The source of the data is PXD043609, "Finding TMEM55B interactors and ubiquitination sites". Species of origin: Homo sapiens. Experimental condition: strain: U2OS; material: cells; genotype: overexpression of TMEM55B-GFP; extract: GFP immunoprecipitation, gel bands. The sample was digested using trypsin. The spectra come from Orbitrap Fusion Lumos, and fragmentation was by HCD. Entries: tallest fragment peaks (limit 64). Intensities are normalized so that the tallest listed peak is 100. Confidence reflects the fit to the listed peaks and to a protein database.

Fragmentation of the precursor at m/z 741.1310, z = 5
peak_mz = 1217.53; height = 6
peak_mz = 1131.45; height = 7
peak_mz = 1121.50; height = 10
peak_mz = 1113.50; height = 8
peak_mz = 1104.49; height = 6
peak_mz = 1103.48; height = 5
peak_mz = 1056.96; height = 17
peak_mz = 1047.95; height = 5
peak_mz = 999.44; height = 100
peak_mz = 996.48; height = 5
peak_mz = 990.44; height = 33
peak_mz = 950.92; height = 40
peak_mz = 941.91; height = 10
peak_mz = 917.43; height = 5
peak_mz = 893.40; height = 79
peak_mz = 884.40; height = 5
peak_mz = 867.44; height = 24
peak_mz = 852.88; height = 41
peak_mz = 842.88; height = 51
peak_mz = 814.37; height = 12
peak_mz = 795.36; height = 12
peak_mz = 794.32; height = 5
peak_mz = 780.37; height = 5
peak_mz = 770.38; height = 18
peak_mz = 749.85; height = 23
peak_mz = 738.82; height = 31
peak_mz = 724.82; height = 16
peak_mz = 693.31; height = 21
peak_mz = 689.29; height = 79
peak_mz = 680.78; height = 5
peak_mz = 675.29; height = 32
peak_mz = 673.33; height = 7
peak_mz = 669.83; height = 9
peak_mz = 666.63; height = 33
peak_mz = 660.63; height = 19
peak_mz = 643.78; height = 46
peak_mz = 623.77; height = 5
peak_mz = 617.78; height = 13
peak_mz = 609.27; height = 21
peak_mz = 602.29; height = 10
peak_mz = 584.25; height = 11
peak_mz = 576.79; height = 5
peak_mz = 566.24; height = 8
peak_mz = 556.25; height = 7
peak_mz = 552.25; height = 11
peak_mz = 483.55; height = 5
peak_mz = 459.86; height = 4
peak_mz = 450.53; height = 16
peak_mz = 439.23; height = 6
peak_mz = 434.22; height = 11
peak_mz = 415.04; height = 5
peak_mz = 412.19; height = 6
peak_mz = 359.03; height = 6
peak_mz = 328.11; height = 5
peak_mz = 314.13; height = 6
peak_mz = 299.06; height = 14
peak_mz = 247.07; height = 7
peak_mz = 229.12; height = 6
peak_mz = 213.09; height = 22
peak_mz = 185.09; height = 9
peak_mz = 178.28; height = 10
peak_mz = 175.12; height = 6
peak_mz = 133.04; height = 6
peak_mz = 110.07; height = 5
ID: MDLSHPVHADNC[+57.0215]VLDPDTGEC[+57.0215]WREPPAYTYR, very high, 99%
Theoretical neutral mass: 3700.6133 Da
Precursor error: +1.4 ppm
Matched intensity: 78%
Cleavages seen: 24 of 30
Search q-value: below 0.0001
Measured neutral mass: 3700.619 Da
Stretches of unproven order: M1-D2, L3-H5, P6-V7, A9-D10, T29-Y30
Identified fragments: 110.07 = imm. H, 133.04 = imm. C(cam), 175.12 = y1, 185.09 = internal-DP-CO, 213.09 = internal-DP, 229.12 = internal-DL, 247.07 = b2, 314.13 = internal-PDT, 328.11 = internal-DPD, 434.22 = y7(2+), 439.23 = y3, 459.86 = b12(3+), 552.25 = b10(2+), 556.25 = a5, 566.24 = b5-H2O, 576.79 = y9(2+), 584.25 = b5, 602.29 = y4, 609.27 = b11(2+), 666.63 = y16(3+), 669.83 = y10(2+), 673.33 = y5, 680.78 = b12-NH3(2+), 689.29 = b12(2+), 738.82 = b13(2+), 749.85 = y11(2+), 770.38 = y6, 780.37 = b7, 795.36 = b14(2+), 814.37 = y12(2+), 842.88 = y13(2+), 852.88 = b15(2+), 867.44 = y7, 884.40 = y14-H2O(2+), 893.40 = y14(2+), 917.43 = b8, 941.91 = y15-H2O(2+), 950.92 = y15(2+), 990.44 = y16-H2O(2+), 996.48 = y8, 999.44 = y16(2+), 1047.95 = y17-H2O(2+), 1056.96 = y17(2+), 1104.49 = y18-H2O(2+), 1113.50 = y18(2+), 1217.53 = b11